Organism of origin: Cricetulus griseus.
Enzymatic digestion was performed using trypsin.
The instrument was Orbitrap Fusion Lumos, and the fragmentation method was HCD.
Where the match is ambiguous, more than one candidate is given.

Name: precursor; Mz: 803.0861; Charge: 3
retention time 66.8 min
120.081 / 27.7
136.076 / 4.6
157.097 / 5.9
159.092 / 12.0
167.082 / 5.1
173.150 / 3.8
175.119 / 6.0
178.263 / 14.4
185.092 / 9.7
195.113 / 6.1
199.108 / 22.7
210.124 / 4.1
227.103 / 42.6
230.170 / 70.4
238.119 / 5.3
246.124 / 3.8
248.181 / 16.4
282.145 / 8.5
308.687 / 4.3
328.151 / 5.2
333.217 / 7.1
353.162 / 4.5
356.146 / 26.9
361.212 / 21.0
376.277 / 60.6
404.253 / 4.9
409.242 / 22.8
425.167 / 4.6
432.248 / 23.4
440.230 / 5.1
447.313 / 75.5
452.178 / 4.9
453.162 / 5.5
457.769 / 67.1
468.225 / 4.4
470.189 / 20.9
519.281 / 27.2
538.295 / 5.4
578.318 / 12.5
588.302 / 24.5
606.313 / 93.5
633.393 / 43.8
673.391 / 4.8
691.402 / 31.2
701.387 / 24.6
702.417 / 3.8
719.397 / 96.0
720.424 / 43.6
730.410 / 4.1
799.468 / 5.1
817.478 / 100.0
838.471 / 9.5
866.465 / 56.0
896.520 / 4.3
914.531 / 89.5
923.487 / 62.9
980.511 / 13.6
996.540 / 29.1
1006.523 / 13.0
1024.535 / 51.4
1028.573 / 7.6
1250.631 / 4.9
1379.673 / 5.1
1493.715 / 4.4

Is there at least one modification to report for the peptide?
Yes, record a TMT 6/10/11-plex tag on the N-terminus and a TMT 6/10/11-plex tag on K18.

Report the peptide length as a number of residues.
Its length is 18 residues.

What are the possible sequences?
[TMT6plex]-MASSIFGTPEENPPSWAK[TMT6plex]
Certainty: 99%

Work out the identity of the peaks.
y1 +K[TMT6plex] at 376.277, y2 +A at 447.313, y3 +W at 633.393, y4 +S at 720.424, y5 +P at 817.478, y5 2+ at 409.242, y6 +P at 914.531, y6 2+ at 457.769, y7 +N at 1028.573, b1 +[TMT6plex]-M at 361.212, b2 +A at 432.248, b3 +S at 519.281, b4 +S at 606.313, b5 +I at 719.397, b6 +F at 866.465, b7 +G at 923.487, b8 +T at 1024.535, b10 +PE at 1250.631, b11 +E at 1379.673, b12 +N at 1493.715, y3-NH3 2+ at 308.687, y4-H2O at 702.417, y5-H2O at 799.468, y6-H2O at 896.520, b4-H2O at 588.302, b5-H2O at 701.387, b8-H2O at 1006.523, a1 at 333.217, a2 at 404.253, a4 at 578.318, a5 at 691.402, a6 at 838.471, a8 at 996.540, internal PS-CO at 157.097, internal PS-H2O at 167.082, internal PS at 185.092, internal PP at 195.113, internal TP at 199.108, internal PE at 227.103, internal PPS at 282.145, internal TPE at 328.151, internal PEE at 356.146, internal PPSW at 468.225, internal PEEN at 470.189, F immonium at 120.081, W immonium at 159.092, cleaved tag at 230.170

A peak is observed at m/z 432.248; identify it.
The peak at m/z 432.248 is assigned to b2, which represents the first 2 residues (MA), charge 1+.

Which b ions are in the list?
b1, b2, b3, b4, b5, b6, b7, b8, b10, b11 and b12.

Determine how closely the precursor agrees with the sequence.
With a calculated m/z of 803.0838, the error comes to +2.9 ppm.